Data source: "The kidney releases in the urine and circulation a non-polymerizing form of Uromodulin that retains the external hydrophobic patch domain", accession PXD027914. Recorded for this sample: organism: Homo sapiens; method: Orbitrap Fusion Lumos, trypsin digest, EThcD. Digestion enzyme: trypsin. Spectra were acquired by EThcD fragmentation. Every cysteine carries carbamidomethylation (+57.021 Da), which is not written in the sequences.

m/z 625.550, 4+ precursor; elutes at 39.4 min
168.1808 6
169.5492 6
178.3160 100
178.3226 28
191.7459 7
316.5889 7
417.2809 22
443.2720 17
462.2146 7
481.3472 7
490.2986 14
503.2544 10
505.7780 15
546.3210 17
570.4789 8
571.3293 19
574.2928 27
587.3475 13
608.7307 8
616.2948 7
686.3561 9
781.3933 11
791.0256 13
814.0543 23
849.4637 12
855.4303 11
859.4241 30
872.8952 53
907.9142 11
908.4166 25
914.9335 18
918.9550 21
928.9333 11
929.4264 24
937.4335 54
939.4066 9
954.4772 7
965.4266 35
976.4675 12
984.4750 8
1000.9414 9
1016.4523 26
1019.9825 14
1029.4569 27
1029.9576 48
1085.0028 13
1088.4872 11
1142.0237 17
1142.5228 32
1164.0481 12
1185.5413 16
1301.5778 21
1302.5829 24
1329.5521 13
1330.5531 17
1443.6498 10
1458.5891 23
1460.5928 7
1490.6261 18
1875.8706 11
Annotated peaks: 443.2720 z4 | 462.2146 c4 | 505.7780 z10++ | 571.3293 z6 | 587.3475 y6 | 686.3561 z7 | 781.3933 z15++ | 907.9142 c16++ | 918.9550 z17++ | 939.4066 c8 | 965.4266 c17++ | 976.4675 z18++ | 984.4750 y18++ | 1000.9414 c18++ | 1019.9825 z19++ | 1029.4569 c19++ | 1029.9576 c19++ 13C | 1142.0237 c21++ | 1142.5228 c21++ 13C | 1185.5413 c22++ | 1490.6261 c13
Best match: ISDESDQFNPQDPRPADAGKPSK (prob. 99%)
Modifications: none; Chemical formula: C105H163N31O40; Theoretical neutral mass: 2498.1674 Da; Intensity explained: 33%; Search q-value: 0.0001; Order not fixed by the main ion series: I1-E4, Q7-F8, N9-P13, R14-A16, K20-P21